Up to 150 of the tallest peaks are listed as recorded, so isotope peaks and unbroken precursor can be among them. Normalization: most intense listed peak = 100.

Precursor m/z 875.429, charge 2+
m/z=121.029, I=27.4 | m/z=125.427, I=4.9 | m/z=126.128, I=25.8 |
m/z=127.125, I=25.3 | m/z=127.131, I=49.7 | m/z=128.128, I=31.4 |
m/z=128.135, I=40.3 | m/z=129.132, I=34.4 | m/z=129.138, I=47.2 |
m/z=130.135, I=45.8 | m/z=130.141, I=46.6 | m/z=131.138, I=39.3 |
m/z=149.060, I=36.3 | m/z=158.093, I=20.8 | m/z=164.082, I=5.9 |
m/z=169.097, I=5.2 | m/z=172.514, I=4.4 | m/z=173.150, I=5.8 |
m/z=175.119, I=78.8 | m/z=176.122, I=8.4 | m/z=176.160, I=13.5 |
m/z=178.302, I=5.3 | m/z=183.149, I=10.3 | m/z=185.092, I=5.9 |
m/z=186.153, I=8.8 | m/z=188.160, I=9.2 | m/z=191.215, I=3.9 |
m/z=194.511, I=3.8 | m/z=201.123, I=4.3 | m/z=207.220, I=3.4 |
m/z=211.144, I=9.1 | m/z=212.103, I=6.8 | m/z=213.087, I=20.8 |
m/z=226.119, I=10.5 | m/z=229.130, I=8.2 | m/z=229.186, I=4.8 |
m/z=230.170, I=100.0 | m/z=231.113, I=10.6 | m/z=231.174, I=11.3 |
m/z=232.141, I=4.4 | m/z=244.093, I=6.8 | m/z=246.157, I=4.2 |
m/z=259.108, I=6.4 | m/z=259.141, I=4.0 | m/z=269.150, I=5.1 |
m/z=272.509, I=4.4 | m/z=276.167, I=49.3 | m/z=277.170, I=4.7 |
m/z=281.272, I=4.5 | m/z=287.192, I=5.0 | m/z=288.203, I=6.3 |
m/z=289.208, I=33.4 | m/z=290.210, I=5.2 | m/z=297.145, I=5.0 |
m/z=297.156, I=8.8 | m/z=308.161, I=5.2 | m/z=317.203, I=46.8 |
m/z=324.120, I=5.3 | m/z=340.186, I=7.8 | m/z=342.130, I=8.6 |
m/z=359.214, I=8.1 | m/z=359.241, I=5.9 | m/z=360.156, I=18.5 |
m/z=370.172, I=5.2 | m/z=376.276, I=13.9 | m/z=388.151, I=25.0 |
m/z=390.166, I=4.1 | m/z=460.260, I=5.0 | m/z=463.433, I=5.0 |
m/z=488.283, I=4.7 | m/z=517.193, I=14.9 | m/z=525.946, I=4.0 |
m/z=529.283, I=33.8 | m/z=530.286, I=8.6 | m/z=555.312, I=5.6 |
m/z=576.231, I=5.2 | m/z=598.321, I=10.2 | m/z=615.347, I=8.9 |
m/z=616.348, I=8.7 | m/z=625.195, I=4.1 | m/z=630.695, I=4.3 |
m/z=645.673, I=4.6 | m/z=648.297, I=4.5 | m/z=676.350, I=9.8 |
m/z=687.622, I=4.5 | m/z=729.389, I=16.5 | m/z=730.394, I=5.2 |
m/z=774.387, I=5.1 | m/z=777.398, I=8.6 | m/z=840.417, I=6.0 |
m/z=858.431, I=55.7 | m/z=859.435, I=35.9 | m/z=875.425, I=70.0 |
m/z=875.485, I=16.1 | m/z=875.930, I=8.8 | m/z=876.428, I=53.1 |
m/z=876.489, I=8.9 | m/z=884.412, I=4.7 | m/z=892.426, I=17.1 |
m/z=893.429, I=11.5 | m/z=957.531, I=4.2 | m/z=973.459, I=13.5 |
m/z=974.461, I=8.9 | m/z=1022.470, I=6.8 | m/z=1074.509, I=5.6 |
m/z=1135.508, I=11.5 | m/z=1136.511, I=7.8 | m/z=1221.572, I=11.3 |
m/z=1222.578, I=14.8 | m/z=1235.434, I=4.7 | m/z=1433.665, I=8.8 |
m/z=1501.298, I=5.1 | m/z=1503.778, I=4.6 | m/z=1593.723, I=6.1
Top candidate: [+229.1629]-SPDFTN[+0.9840]ENPLETR, firm, 99%
Modified residues: a TMT 6/10/11-plex tag on the N-terminus and deamidation on N6; Chemical formula: C72[13C]4H117N18[15N]O28; Matched intensity: 71%; Cleavages seen: 9 of 12; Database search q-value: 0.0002
Matched peaks: 230.170 (whole tag) | 175.119 (y1+) | 875.425 (precursor++) | 858.431 (y7+) | 127.131 (reporter ion) | 276.167 (y2+) | 129.138 (reporter ion) | 317.203 (b1+) | 130.141 (reporter ion) | 130.135 (reporter ion) | 128.135 (reporter ion) | 131.138 (reporter ion) | 859.435 (y7+ M+1) | 129.132 (reporter ion) | 529.283 (b3+) | 289.208 (a1+) | 128.128 (reporter ion) | 126.128 (reporter ion) | 127.125 (reporter ion) | 158.093 (y1-NH3+) | 213.087 (internal PD) | 360.156 (internal PDF) | 892.426 (b6+) | 729.389 (y6+) | 1222.578 (y10+ M+1) | 973.459 (y8+) | 1135.508 (b8+) | 893.429 (b6+ M+1) | 231.174 (whole tag M+1) | 1221.572 (y10+) | 183.149 (internal PL-CO) | 598.321 (y5-NH3+) | 676.350 (b4+) | 211.144 (internal PL) | 974.461 (y8+ M+1) | 615.347 (y5+) | 875.930 (precursor++ M+1) | 1433.665 (y12+) | 777.398 (b5+) | 530.286 (b3+ M+1) | 176.122 (y1+ M+1) | 1136.511 (b8+ M+1) | 340.186 (internal PLE) | 212.103 (internal NP) | 244.093 (internal EN) | 840.417 (y7-H2O+) | 185.092 (internal PD-CO) | 1074.509 (y9+) | 290.210 (a1+ M+1) | 730.394 (y6+ M+1) | 576.231 (internal PDFTN[+0.9840]) | 277.170 (y2+ M+1) | 259.141 (y2-NH3+)

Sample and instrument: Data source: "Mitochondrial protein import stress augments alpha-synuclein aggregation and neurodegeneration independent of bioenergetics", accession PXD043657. The biological material was derived from Mus musculus. Recorded for this sample: material: spinal cord, Triton X-100 insoluble fraction; extract: 0.5% Triton X-100 insoluble fraction. Protease used: trypsin. Which instrument? Orbitrap Fusion Lumos.